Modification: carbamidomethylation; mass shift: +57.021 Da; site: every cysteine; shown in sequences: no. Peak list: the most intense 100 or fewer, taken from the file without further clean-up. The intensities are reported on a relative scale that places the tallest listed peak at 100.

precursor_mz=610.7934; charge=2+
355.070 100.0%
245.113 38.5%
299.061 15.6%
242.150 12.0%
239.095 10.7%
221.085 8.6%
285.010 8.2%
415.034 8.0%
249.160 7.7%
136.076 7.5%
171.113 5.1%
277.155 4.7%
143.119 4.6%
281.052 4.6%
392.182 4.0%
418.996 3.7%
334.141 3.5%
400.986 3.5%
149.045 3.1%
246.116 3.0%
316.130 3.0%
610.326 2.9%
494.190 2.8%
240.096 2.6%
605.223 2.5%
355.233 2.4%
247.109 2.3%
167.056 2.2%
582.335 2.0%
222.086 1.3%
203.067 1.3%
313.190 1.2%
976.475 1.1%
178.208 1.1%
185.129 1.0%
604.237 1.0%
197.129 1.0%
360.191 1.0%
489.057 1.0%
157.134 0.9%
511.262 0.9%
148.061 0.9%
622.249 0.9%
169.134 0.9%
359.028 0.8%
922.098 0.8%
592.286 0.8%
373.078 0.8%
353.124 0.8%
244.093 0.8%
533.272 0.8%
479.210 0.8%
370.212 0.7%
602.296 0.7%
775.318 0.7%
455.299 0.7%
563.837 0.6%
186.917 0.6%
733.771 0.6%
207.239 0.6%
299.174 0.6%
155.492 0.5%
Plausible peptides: {"GIALQYSNEPE": "strong"}
Elemental formula: C53H81N13O20
Calculated monoisotopic mass: 1219.5721 Da
Precursor error: +0.1 ppm
Intensity explained: 26%
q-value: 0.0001
From protein: 2-(3-amino-3-carboxypropyl)histidine synthase subunit 2 (LOC113496665, A0A7E5VTW6)
Species: Trichoplusia ni
Order not shown by the fragments: G1-I2, Q5-E9
Identified fragments: y2 at 245.11 | b3 at 242.15 | Y immonium at 136.08 | b2 at 171.11 | a2 at 143.12 | y2 isotope at 246.12 | int. YSNE at 494.19 | b4 at 355.23 | int. ALQ at 313.19 | b9 at 976.48 | y1 at 148.06

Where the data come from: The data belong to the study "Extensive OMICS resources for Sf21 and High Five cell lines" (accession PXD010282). The study covers Spodoptera frugiperda and Trichoplusia ni. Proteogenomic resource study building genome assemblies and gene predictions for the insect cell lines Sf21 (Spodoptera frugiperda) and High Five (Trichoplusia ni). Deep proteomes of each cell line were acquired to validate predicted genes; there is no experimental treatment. The sample: strain: High Five; material: cells; extract: tryptic peptides, high pH reversed-phase prefractionated; method: MaxQuant Andromeda peak list, HCD FTMS. Enzyme: trypsin. These are deconvoluted peaks, so an ion of higher charge, the precursor included, can appear at its 1+ m/z.